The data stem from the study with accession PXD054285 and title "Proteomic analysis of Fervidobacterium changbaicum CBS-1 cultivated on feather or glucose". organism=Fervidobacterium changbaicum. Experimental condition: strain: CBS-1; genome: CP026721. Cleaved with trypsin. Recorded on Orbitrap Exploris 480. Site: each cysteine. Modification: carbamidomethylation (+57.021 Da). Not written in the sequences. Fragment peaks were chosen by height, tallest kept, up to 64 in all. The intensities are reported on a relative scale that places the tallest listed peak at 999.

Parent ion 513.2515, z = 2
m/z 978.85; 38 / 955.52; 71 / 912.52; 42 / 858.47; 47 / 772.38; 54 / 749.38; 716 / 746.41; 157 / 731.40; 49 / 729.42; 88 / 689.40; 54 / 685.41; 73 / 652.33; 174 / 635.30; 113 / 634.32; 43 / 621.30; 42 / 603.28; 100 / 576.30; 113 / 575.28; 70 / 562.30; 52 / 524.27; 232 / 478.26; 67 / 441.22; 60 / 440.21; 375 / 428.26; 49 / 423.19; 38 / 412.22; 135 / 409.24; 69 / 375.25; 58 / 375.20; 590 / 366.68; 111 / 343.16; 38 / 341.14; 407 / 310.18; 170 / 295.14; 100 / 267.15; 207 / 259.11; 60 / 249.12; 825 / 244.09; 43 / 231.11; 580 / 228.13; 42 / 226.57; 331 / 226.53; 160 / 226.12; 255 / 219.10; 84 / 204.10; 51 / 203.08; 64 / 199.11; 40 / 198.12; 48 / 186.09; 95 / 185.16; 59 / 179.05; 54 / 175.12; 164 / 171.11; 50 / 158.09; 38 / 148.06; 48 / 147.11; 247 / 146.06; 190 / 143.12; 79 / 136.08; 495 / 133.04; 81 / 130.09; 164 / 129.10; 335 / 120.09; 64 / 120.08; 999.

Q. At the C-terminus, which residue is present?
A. K, lysine.

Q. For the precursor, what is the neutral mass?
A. The neutral mass is 1024.488 Da, from (m/z − 1.00728) × 2.

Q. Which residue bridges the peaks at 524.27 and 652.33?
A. The spacing comes out at 128.06. That corresponds to glutamine (Q), residue mass 128.06.

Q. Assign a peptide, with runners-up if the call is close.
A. EFPQDVYK
Estimated probability: 0.99
Competing matches: none close

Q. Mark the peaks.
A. immonium F 120.08; a2 249.12; y6 749.38; y6 2+ 375.20; immonium Y 136.08; internal PQD 341.14; y7-NH3 2+ 440.21; y1-H2O 129.10; internal PQ 226.12; y1 147.11; y4 524.27; y5 652.33; y2 310.18; y1-NH3 130.09; y5-NH3 635.30; y6-NH3 2+ 366.68; internal PQDVY 603.28; y3 409.24; b2-H2O 259.11; internal PQ-CO 198.12; internal QD 244.09; y5-H2O 634.32; internal QDV 343.16